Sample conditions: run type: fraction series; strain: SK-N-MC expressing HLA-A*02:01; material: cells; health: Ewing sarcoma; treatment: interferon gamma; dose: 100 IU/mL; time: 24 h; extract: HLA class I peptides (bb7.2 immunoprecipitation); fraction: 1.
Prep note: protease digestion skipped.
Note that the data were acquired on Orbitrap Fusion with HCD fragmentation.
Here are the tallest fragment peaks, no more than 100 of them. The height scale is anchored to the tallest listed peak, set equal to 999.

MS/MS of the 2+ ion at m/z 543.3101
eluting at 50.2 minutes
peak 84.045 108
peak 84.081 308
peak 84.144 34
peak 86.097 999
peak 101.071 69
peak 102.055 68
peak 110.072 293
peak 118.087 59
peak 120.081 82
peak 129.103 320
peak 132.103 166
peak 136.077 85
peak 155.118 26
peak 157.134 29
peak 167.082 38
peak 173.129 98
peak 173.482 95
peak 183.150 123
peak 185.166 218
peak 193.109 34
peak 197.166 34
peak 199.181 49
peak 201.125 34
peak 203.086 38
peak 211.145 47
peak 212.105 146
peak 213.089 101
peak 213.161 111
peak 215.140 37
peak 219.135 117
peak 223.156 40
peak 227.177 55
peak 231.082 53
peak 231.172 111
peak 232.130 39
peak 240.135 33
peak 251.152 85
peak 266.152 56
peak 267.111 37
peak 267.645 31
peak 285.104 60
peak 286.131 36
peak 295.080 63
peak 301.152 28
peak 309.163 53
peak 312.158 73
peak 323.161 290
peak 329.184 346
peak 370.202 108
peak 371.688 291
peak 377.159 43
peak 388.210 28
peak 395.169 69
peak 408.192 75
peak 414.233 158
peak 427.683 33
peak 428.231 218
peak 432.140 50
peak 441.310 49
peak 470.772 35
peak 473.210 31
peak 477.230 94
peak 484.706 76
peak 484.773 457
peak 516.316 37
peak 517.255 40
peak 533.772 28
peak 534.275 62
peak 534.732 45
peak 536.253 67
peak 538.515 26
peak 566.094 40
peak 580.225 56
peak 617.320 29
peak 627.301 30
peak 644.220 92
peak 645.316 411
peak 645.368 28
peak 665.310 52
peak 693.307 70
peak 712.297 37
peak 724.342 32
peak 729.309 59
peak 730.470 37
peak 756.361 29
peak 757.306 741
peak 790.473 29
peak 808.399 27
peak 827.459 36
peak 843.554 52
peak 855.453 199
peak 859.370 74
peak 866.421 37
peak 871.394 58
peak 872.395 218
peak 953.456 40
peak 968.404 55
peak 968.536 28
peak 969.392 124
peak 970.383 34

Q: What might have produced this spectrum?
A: HLHEQPLLV
Estimated confidence: 0.99

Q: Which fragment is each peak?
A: imm E-H2O (84.045); imm L/I (86.097); imm Q (101.071); imm E (102.055); imm H (110.072); y1 (118.087); y2-H2O (213.161); a2 (223.156); y2 (231.172); b2 (251.152); b5++ (323.161); b3-H2O (370.202); b6++ (371.688); internal HEQ-H2O (377.159); b3 (388.210); internal HEQ (395.169); b7++ (428.231); y4 (441.310); b8++ (484.773); b4 (517.255); a5 (617.320); b5-H2O (627.301); b5 (645.316); a7 (827.459); b7 (855.453); b8 (968.536)